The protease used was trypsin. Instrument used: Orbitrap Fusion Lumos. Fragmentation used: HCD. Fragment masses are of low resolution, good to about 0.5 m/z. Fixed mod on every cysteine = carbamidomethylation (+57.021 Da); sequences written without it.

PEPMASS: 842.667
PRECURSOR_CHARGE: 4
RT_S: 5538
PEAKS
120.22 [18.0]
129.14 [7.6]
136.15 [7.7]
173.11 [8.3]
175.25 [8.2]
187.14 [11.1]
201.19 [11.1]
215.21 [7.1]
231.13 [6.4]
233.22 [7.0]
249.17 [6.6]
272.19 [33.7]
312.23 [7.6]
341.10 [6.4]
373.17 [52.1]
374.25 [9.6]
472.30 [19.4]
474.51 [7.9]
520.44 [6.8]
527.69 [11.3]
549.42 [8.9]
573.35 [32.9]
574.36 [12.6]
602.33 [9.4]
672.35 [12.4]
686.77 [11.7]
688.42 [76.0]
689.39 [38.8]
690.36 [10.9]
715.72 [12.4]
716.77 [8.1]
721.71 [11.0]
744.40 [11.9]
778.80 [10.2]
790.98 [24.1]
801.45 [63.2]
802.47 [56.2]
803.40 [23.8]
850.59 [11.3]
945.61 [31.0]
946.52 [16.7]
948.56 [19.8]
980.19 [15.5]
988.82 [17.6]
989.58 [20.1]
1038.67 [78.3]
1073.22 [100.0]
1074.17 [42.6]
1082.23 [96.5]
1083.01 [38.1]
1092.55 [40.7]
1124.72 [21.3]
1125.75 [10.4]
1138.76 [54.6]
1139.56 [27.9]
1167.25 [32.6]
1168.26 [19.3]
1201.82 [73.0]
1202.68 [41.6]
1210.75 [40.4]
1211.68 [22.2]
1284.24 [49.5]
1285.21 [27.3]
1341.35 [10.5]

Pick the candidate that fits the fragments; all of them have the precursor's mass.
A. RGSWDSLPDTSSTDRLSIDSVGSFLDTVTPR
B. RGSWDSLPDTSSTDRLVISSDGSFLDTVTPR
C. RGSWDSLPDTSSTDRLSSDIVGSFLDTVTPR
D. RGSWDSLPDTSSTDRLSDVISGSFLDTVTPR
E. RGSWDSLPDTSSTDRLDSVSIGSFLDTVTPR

E, i.e. RGSWDSLPDTSSTDRLDSVSIGSFLDTVTPR.

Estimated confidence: 99%
Labelled peaks: F immonium at 120.22, a1+ at 129.14, y1+ at 175.25, y3++ at 187.14, y2+ at 272.19, y3+ at 373.17, y3+ iso1 at 374.25, y4+ at 472.30, y5+ at 573.35, y5+ iso1 at 574.36, b5+ at 602.33, b6-NH3+ at 672.35, y6+ at 688.42, b20+++ at 721.71, y7+ at 801.45, b17++ at 945.61, y8+ at 948.56, b18-H2O++ at 980.19, b18++ at 988.82, y18++ at 989.58, b19++ at 1038.67, b20-H2O++ at 1073.22, b20++ at 1082.23, y10+ at 1092.55, b21++ at 1138.76, b22++ at 1167.25, b23-H2O++ at 1201.82, b23++ at 1210.75